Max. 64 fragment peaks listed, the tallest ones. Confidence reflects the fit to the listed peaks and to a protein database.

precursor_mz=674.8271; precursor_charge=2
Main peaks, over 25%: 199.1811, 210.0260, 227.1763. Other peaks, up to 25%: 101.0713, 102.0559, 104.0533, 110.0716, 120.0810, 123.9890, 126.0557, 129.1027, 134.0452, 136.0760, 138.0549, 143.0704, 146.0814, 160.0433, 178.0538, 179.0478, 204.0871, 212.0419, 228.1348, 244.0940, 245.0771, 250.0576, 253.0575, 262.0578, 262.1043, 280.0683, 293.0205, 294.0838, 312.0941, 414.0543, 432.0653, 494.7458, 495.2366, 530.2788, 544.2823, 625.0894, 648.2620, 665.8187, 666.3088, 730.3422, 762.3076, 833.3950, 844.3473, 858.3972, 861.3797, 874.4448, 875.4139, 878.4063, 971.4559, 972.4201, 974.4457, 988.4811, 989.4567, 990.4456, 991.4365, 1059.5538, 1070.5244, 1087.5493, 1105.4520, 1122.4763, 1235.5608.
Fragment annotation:
* 101.0713 = imm Q
* 102.0559 = imm E
* 104.0533 = imm M
* 134.0452 = y(1)
* 199.1811 = a(2)
* 227.1763 = b(2)
* 244.0940 = y(2)-H2O
* 245.0771 = y(2)-NH3
* 262.1043 = y(2)
* 494.7458 = b(9)++
* 544.2823 = b(10)++
* 665.8187 = precursor-H2O++
* 666.3088 = precursor-NH3++
* 874.4448 = b(8)
* 971.4559 = b(9)-NH3
* 988.4811 = b(9)
* 991.4365 = y(9)
* 1059.5538 = a(10)
* 1070.5244 = b(10)-NH3
* 1087.5493 = b(10)
* 1105.4520 = y(10)-NH3
* 1122.4763 = y(10)
* 1235.5608 = y(11)
First choice: ILMGDKSENVQD
How sure: confident, 99%
Formula: C55H93N15O22S | Theoretical neutral mass: 1347.6340 Da | Precursor mass error: +4.2 ppm | Intensity explained: 43% | Taxon: Homo sapiens | Neutral mass: 1347.640 Da

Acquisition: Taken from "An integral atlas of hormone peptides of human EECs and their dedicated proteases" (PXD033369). The sample under study is from Homo sapiens. Sample details: genotype: wild type. The samples were not digested with a protease. MS instrument: Orbitrap Exploris 480.